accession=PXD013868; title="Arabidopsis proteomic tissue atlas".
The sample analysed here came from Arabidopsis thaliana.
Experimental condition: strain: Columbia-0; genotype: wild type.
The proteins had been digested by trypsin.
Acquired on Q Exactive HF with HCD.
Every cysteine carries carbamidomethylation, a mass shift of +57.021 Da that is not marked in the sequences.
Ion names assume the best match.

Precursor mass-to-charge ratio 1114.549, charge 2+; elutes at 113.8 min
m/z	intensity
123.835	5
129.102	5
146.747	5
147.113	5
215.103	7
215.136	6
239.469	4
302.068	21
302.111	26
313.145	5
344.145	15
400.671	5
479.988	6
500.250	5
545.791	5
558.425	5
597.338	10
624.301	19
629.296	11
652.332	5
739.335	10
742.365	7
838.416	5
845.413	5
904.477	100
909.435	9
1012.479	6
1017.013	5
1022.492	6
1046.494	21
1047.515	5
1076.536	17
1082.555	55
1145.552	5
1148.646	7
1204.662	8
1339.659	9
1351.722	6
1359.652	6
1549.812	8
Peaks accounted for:
147.113 → y1 +K
624.301 → y5
739.335 → y6 +D
909.435 → y8 +AV
1046.494 → y9 +H
1145.552 → y10 +V
1022.492 → y17 2+
500.250 → b4
629.296 → b5 +E
129.102 → y1-H2O
1082.555 → precursor-CH4SO 2+
Top candidate: AIWEELQNVVHAVDQM(ox)TTK
Conf.: 90%
Modifications: oxidation on M16; Molecular formula: C97H154N26O32S; Bonds covered: 9 of 18; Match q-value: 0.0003; Protein's organism: Arabidopsis thaliana; Residues the ladder does not order: A1-I2, W3-E4, L6-V9, A12-V13, Q15-T18